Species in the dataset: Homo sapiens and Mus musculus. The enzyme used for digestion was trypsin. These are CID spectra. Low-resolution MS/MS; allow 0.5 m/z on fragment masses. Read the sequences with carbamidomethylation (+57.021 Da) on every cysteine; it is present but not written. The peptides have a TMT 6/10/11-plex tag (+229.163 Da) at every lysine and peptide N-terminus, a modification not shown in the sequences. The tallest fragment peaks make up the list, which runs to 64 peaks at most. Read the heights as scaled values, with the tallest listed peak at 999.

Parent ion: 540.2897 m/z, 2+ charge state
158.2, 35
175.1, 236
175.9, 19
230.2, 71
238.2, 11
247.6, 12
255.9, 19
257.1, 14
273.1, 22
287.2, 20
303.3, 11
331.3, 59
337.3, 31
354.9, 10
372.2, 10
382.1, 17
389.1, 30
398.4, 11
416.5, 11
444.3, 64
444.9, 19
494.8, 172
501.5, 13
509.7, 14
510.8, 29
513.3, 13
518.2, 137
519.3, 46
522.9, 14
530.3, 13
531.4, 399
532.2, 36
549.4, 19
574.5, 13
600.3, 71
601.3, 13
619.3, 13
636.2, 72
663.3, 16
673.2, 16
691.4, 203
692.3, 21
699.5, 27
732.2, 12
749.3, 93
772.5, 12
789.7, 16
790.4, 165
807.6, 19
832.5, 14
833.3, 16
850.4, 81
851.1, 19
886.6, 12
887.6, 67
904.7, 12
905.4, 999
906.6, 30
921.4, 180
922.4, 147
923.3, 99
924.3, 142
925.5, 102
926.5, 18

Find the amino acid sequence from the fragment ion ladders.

The uncharged mass of the precursor at m/z 540.2897 (2+) is 1078.565 Da.

y series, read from the C-terminus, starting from water plus a proton (19.018):
y1 175.1: +156.1 = R
y3 389.1: +214.0 = a gap that may be D + V, or L/I + T (this step gives no order)
y5 636.2: +247.1 = a gap that may be C(+57.02) + S (this step gives no order)
y6 749.3: +113.1 = L/I
What is left from the last y ion to MH+: 330.3 = T with the terminal +229.16

The b ladder begins at 1.007 (a proton) and is read from the N-terminus:
b1 331.3: +330.3 = T with the terminal +229.16
b2 444.3: +113.0 = L/I
b4 691.4: +247.1 = a gap that may be C(+57.02) + S (this step gives no order)
b5 790.4: +99.0 = V
b6 905.4: +115.0 = D
Going from the last b ion to the whole peptide (MH+ minus water): 156.2 = R

What the steps support is TL<gap 247.1>VDR; they leave the rest open. L stands for leucine or isoleucine, which have the same mass.

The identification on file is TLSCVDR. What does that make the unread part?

247.1 Da is SC(cam), whose residues add up to 247.063.
The peptide's calculated mass is 1078.564 Da.

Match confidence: 0.99
Peak identities: 175.1 -> y_1 +R; 389.1 -> y_3 +VD; 636.2 -> y_5 +SC; 749.3 -> y_6 +L; 331.3 -> b_1 +T; 444.3 -> b_2 +L; 691.4 -> b_4 +SC; 790.4 -> b_5 +V; 905.4 -> b_6 +D; 158.2 -> y_1-NH3; 273.1 -> y_2-NH3; 887.6 -> b_6-H2O; 692.3 -> b_4 isotope